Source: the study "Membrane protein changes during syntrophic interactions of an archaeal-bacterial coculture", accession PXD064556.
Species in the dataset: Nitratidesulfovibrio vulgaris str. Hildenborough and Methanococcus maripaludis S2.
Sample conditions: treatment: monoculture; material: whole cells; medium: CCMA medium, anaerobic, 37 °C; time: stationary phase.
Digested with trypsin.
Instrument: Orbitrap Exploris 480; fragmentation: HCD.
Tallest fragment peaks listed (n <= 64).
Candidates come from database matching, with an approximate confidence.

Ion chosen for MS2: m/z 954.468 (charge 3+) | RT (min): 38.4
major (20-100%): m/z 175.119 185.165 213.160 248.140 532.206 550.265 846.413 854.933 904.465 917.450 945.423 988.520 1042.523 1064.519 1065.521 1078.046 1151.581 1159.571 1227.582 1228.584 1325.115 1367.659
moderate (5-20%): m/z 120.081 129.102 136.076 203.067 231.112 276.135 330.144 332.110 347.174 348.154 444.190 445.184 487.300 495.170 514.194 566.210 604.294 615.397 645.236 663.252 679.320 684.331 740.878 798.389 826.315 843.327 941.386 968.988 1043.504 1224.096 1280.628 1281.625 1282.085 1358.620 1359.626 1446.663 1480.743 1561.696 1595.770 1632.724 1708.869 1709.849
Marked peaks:
846.413  y15-NH3(2+)
185.165  a2
1325.115  y23(2+)
1042.523  y18(2+)
1078.046  y19(2+)
213.160  b2
1367.659  y12
1159.571  y20(2+)
988.520  y9
175.119  y1
1151.581  y10
854.933  y15(2+)
904.465  y16(2+)
968.988  y17(2+)
332.110  internal SDE
1595.770  y14
1281.625  y11 M+1
798.389  y14(2+)
615.397  y5
203.067  internal SD
1280.628  y11
1480.743  y13
1224.096  y21(2+)
1708.869  y15
495.170  internal SDEY
487.300  y4
740.878  y13(2+)
136.076  imm. Y
330.144  internal AFE-H2O
348.154  internal AFE
120.081  imm. F
684.331  y12(2+)
Putative IDs:
  LVSDEYAFEVIDISEYGNSDKAIQR - tentative, 50%
  LVSDEYAFEVIDISEYGNSDKALQR - tentative, 50%
These differ only by I and L, which have the same mass.